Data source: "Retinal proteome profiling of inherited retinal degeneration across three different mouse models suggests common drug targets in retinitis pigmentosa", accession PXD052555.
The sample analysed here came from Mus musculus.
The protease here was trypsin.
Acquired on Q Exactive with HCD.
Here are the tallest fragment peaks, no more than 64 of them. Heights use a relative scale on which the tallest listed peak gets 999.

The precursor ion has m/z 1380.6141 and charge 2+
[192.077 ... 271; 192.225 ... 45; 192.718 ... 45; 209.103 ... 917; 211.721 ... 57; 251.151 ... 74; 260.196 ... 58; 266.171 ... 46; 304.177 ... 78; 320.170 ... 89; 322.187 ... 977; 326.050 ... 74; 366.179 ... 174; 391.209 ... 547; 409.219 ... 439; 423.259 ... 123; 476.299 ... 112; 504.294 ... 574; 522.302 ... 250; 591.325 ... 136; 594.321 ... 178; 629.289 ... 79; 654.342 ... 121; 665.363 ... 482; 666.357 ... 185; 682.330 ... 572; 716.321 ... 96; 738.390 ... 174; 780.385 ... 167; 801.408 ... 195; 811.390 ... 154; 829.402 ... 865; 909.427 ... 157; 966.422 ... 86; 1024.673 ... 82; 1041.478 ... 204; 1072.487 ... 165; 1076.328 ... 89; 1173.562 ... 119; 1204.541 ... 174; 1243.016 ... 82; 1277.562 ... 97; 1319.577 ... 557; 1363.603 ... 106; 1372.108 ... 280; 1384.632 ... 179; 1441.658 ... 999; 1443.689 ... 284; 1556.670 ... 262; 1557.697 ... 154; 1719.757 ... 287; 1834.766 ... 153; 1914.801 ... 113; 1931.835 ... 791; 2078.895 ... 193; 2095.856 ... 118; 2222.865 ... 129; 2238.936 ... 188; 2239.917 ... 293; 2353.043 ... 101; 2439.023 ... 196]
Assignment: AHLSIC(cam)FPDYDGPNTYEDAGNYIK - almost certain
PTMs: carbamidomethylation on C6
Formula: C123H174N30O41S
Calculated mass: 2759.2173 Da
Backbone bonds with an ion: 18 of 23
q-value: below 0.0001
Source protein: Guanine nucleotide-binding protein G(t) subunit alpha-1 (Gnat1, P20612)
Protein positions: 277-300
Fragment annotation:
  209.103 b2
  251.151 internal HL
  260.196 y2
  304.177 b3-H2O
  322.187 b3
  391.209 b4-H2O
  409.219 b4
  423.259 y3
  504.294 b5-H2O
  522.302 b5
  594.321 y5
  665.363 y6
  682.330 b6
  780.385 y7
  801.408 a7
  811.390 b7-H2O
  829.402 b7
  909.427 y8
  966.422 y17^2
  1041.478 b9
  1072.487 y9
  1204.541 b10
  1319.577 b11
  1372.108 precursor-NH3^2
  1384.632 y12
  1441.658 y13
  1556.670 y14
  1719.757 y15
  1834.766 y16
  1914.801 y17-NH3
  1931.835 y17
  2078.895 y18
  2095.856 b18
  2238.936 y19
  2439.023 y21